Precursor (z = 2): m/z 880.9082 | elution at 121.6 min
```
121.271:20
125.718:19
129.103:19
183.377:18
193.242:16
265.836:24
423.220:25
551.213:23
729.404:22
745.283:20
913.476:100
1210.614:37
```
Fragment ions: 913.476 y8, 1210.614 y11 +PEA, 551.213 b5
Rank 1: YGSQDPEAPPTNLESR
Confidence: 60%
Other candidates: none of these (prob. 40%)

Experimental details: Species sampled: Trichoplax sp. H2. The sample: material: whole animals. Peptides were produced with trypsin as the protease. The peptide ions were fragmented by HCD; the mass spectrometer was Q Exactive.